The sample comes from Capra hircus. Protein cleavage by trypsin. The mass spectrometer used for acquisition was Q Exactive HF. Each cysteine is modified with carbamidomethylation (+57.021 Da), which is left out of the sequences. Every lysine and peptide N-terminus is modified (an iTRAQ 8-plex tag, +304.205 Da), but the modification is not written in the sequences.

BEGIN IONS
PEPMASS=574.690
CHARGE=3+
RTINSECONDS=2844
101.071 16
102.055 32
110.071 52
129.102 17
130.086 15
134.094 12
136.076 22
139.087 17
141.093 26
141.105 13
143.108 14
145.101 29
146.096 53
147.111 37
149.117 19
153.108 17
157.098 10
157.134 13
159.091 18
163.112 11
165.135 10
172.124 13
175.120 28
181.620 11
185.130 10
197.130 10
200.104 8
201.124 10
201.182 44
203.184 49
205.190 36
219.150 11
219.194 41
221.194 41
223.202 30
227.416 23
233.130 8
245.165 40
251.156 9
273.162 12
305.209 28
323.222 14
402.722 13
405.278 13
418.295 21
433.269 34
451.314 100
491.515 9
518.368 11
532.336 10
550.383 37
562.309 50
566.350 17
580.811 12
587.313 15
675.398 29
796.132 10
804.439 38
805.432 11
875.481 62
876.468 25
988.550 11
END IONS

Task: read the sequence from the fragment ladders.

Precursor neutral mass is 1721.048 Da (m/z 574.690, charge state 3+).

Take a proton (1.007) as the start and read the b series from the N-terminus:
b1 433.269: +432.262 = Q with the terminal +304.21
b2 562.309: +129.040 = E
b3 675.398: +113.089 = L/I
b4 804.439: +129.041 = E
b5 875.481: +71.042 = A
b6 988.550: +113.069 = L/I
The last b ion falls 715.49 short of MH+ minus water, which corresponds to a gap, left open

That gives QELEAL[gap 715.49]; these steps do not settle the rest. Read L as L or I.

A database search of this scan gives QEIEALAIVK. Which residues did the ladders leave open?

715.49: AIVK[iTRAQ8plex], 715.490 by calculation
The peptide's calculated mass is 1721.055 Da.

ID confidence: confident, 99%
Fragment annotation: 451.314 y1, 550.383 y2, 433.269 b1, 562.309 b2, 675.398 b3, 804.439 b4, 875.481 b5, 988.550 b6, 405.278 a1, 101.071 Imm-Q, 102.055 Imm-E, 305.209 tag ion